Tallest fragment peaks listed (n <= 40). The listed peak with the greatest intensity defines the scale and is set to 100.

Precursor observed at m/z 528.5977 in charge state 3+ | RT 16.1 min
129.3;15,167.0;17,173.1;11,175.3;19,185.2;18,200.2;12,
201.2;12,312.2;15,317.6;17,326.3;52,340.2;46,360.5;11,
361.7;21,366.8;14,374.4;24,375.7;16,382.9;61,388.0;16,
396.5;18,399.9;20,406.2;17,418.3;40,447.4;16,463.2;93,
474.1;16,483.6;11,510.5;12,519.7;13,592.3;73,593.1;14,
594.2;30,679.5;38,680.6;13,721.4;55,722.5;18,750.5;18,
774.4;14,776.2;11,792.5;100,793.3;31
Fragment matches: 175.3 (y1+) | 406.2 (y4+) | 463.2 (y5+) | 592.3 (y6+) | 721.4 (y7+) | 679.5 (b6+) | 340.2 (b6++) | 167.0 (a1+) | 774.4 (b7-H2O+ or y8-H2O+) | 792.5 (y8+ or b7+) | 680.6 (b6+ iso1) | 722.5 (y7+ iso1)
Match: (cam)-HKAGEVIAEEGSSGR (confidence 0.45); else none of these (confidence 0.55)
Observed mass: 1582.771 Da

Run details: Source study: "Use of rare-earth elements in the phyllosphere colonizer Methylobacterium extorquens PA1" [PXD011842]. The material is from Methylorubrum extorquens PA1. Peptides were generated by digestion with trypsin. Data were collected with HCD fragmentation on Orbitrap Fusion. MS2 resolution: low (0.5 m/z tolerance).